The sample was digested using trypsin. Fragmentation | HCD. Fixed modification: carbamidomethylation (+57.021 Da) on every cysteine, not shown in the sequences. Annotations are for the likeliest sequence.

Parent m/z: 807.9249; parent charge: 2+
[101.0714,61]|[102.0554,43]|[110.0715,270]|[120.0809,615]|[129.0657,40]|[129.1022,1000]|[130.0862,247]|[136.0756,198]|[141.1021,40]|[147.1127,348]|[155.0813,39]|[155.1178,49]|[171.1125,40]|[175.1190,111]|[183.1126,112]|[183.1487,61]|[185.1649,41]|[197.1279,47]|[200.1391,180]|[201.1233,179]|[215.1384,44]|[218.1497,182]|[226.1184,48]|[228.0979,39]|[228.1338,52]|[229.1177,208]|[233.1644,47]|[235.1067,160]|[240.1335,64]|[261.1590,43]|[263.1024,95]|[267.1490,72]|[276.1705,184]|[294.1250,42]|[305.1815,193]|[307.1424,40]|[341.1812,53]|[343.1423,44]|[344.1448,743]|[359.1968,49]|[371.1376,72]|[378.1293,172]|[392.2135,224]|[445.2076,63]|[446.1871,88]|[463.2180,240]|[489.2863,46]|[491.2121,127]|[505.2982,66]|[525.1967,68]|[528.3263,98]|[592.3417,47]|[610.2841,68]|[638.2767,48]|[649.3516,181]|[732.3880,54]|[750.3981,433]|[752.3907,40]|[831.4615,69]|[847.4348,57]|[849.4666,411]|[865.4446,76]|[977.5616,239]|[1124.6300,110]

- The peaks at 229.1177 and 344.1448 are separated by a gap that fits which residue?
  The interval measures 115.0271 and matches aspartate (D), residue mass 115.0269.

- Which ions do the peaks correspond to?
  [(129.10, "y1-H2O"), (344.14, "b3"), (120.08, "imm F"), (750.40, "y8"), (849.47, "y9"), (147.11, "y1"), (130.09, "y1-NH3"), (463.22, "a4"), (977.56, "y10"), (392.21, "y4"), (229.12, "b2"), (305.18, "y3"), (276.17, "int FK"), (218.15, "y2"), (649.35, "y7"), (200.14, "y2-H2O"), (201.12, "a2"), (378.13, "int DDF"), (235.11, "int DF-CO"), (491.21, "b4"), (1124.63, "y11"), (263.10, "int DF"), (865.44, "b7"), (831.46, "y9-H2O"), (525.20, "int DDFF"), (610.28, "a5"), (505.30, "y5"), (847.43, "b7-H2O"), (732.39, "y8-H2O"), (638.28, "b5"), (489.29, "y10++")]

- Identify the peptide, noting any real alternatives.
    LDDFFKVTGSLSSAK - 0.99